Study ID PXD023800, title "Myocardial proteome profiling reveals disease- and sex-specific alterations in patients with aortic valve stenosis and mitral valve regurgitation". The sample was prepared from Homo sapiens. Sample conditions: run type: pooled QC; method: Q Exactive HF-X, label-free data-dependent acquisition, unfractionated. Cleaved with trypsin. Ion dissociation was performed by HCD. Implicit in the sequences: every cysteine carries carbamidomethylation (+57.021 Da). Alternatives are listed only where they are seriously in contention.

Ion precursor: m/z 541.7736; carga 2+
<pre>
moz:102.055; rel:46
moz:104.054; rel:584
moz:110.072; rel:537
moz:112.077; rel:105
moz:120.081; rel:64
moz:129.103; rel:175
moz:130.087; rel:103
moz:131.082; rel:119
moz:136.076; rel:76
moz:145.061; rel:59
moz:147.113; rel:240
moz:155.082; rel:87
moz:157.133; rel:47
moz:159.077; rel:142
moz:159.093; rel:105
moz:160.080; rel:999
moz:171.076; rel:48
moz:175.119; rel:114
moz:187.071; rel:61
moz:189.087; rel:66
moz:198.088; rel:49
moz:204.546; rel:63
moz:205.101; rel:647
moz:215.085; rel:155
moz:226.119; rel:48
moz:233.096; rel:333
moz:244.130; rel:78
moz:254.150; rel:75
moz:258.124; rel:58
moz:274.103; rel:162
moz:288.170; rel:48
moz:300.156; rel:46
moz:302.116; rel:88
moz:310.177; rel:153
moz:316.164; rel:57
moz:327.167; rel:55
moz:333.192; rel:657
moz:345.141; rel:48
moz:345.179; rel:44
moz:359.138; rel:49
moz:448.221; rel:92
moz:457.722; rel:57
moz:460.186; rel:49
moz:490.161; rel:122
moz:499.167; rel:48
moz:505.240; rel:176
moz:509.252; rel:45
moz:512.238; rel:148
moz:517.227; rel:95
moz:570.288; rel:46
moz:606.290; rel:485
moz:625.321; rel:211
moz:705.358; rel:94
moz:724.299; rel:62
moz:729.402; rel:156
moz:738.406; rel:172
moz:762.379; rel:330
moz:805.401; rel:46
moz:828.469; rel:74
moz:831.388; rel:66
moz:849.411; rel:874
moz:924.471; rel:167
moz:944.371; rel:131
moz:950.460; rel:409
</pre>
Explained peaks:
- imm. E, 102.055
- y1-H2O, 129.103
- y1-NH3, 130.087
- a2, 131.082
- imm. Y, 136.076
- y1, 147.113
- b2, 159.077
- b3-H2O, 198.088
- y2, 310.177
- b4, 345.141
- y4, 512.238
- y5, 625.321
- y6, 738.406
- y8, 924.471
Candidate peptides:
* ASGEIISDYK [99%]
Modified residues: none
Theoretical neutral mass: 1081.5292 Da
Precursor mass error: +3.2 ppm
Share of listed intensity explained: 17%
Backbone bonds with an ion: 6 of 9
Source protein: Nebulin-related-anchoring protein (NRAP, Q86VF7)
Position in protein: 1055-1064
Taxon: Homo sapiens
Observed mass: 1081.533 Da
Order taken from the database: A1-S2, G3-E4, S7-D8
Looks chimeric with: MTSGVTGDWK [z=2] - b2 233.096, y2 333.192, y3 448.221, y4 505.240, y5 606.290, y6 705.358, y7 762.379, y8 849.411, y9 950.460